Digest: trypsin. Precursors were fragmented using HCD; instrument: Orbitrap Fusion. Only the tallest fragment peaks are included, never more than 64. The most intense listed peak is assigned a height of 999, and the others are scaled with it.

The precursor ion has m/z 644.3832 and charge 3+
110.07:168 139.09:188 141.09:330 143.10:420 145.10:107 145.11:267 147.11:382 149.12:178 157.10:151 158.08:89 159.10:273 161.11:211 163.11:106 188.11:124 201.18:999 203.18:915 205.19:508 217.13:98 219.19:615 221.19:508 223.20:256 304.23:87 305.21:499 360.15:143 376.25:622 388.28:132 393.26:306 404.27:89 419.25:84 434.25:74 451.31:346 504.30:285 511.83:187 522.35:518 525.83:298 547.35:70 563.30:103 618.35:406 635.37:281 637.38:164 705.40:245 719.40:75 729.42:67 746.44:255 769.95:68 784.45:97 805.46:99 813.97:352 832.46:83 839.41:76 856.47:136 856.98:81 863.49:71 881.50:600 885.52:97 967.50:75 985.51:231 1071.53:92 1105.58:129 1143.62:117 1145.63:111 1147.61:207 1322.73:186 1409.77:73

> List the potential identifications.
[+304.2054]-AQNK[+304.2054]PFDAK[+304.2054]
Probability correct: 99%

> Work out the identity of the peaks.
{"y1": 451.31, "y2": 522.35, "y3": 637.38, "y4": 784.45, "y5": 881.50, "b1": 376.25, "b2": 504.30, "b3": 618.35, "b4^2": 525.83, "b7^2": 705.40, "y5-18": 863.49, "y8-17^2": 769.95, "int(PFD)": 360.15, "intact tag": 305.21}

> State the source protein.
Myosin-4 (MYH4, Q9TV62), residues 27 to 35; it is shared, with other genes numbering 9.

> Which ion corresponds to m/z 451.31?
The peak at m/z 451.31 is assigned to y1, which represents the last residue (K), charge 1+.

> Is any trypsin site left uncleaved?
None.